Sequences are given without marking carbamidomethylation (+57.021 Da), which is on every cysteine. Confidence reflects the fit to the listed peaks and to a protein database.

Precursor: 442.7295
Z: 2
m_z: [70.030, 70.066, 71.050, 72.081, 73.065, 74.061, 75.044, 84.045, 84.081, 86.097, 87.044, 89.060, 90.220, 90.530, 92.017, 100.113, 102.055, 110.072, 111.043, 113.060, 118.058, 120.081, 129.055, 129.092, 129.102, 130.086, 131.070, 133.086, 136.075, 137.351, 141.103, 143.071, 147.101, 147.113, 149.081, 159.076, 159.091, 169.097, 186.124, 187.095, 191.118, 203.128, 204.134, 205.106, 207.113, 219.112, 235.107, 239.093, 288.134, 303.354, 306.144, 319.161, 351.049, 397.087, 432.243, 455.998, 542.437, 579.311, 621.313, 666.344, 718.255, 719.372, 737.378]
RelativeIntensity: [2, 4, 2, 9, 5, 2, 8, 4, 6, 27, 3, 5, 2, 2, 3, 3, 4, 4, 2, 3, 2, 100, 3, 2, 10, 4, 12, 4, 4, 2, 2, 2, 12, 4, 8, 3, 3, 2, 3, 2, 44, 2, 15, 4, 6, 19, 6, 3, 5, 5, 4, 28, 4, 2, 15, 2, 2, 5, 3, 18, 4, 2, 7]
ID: FAQ(deam)YNLK 0.75 / FAQYN(deam)LK 0.20
Ions assigned for the first candidate:
- immonium K-NH3, 84.081
- immonium L/I, 86.097
- immonium F, 120.081
- y1-H2O, 129.102
- y1-NH3, 130.086
- immonium Y, 136.075
- y1, 147.113
- a2, 191.118
- b2, 219.112
- y5, 666.344
- y6, 737.378

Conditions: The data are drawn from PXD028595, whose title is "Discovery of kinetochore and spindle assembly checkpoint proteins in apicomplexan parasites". The sample under study is from Plasmodium berghei anka. Sample conditions: strain: ANKA; extract: immunoprecipitation (on-bead digest). Which instrument? Q Exactive HF.